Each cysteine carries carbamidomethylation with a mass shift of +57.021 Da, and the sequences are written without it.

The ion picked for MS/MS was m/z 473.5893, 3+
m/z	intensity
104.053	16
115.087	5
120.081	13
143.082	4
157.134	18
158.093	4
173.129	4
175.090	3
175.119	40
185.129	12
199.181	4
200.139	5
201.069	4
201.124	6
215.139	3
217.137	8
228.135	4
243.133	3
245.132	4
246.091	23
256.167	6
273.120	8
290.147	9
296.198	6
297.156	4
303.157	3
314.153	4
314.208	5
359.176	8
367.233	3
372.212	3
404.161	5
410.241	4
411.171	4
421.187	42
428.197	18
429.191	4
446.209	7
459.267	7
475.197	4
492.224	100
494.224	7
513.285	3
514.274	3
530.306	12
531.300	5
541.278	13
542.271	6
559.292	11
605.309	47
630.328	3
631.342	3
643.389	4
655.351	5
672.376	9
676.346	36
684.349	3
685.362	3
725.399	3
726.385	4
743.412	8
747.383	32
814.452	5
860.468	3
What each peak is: 175.119 y1, 290.147 y2, 421.187 y3, 492.224 y4, 605.309 y5, 303.157 y5++, 676.346 y6, 747.383 y7, 860.468 y8, 246.091 b2, 359.176 b3, 446.209 b4, 559.292 b5, 672.376 b6, 743.412 b7, 814.452 b8, 158.093 y1-NH3, 273.120 y2-NH3, 404.161 y3-NH3, 475.197 y4-NH3, 428.197 b4-H2O, 541.278 b5-H2O, 655.351 b6-NH3, 725.399 b7-H2O, 726.385 b7-NH3, 531.300 a5, 115.087 int. AA-CO, 143.082 int. AA, 157.134 int. IA-CO, 173.129 int. IS-CO, 185.129 int. IA, 200.139 int. NI-CO, 201.124 int. IS, 228.135 int. NI, 256.167 int. IAA, 296.198 int. ISL-H2O, 314.208 int. ISL, 104.053 immonium M
Candidates:
1. MNISLIAALAMDR 0.99
Mass error: +2.8 ppm
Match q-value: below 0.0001
Stretches of unproven order: M1-N2

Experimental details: In terms of species, the sample is from Photorhabdus laumondii. Digest: trypsin. Data acquired on Q Exactive.